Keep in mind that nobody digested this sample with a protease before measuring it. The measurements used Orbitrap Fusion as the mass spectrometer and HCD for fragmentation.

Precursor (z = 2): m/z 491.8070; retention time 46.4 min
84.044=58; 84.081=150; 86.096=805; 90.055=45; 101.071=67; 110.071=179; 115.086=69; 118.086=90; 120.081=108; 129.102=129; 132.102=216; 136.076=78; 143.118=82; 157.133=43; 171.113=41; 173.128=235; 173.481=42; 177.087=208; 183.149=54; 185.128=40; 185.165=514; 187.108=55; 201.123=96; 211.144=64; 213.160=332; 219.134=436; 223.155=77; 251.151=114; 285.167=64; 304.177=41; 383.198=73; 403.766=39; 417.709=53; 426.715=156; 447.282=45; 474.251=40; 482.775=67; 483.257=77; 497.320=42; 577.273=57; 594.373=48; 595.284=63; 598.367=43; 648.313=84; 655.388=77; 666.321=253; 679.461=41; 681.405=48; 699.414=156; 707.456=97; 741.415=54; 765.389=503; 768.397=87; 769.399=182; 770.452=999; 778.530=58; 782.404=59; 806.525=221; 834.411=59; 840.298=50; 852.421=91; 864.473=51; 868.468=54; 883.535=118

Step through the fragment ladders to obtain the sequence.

Since the precursor at m/z 491.8070 has charge 2+, its neutral mass is 981.599 Da.

y series, read from the C-terminus, starting from water plus a proton (19.018):
y1 90.055: +71.037 = A
y2 177.087: +87.032 = S
y 699.414: +522.327 = an open gap
y 770.452: +71.038 = A
y 883.535: +113.083 = L/I
Last y -> MH+ (whole peptide): 99.07 = V

b series read N-terminus first; origin at a proton (1.007):
b2 213.160: +212.153 = a gap (could be L/I + V, in either order)
b 497.320: +284.160 = a gap (could be Q + R, in either order)
b 594.373: +97.053 = P
b 707.456: +113.083 = L/I
b 806.525: +99.069 = V
From the last b ion up to MH+ less water: 158.07 = a gap (could be A + S, or G + T, in either order)

From b 497.320, y 699.414 and the neutral mass: 213.12 = a gap (could be G + R, or N + V, in either order)

What the steps support is VLA<213.12>PLVSA; they leave the rest open. Any L could be I.

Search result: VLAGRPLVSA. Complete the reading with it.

213.12 = GR (calculated 213.123)
Total: 981.597 Da calculated, 981.599 Da from the precursor.

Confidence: 99%
Fragment ions: y8 (770.452) | immonium L/I (86.096) | a2 (185.165) | b2 (213.160) | b8 (806.525) | y2 (177.087) | y7 (699.414) | y9 (883.535) | b7 (707.456) | internal AGR (285.167) | internal PL (211.144) | a8 (778.530) | internal VS (187.108) | internal PL-28 (183.149) | b6 (594.373) | y7-18 (681.405) | y1 (90.055) | b9^2 (447.282) | internal LA-28 (157.133) | b5 (497.320) | a7 (679.461) | internal LA (185.128) | b8^2 (403.766)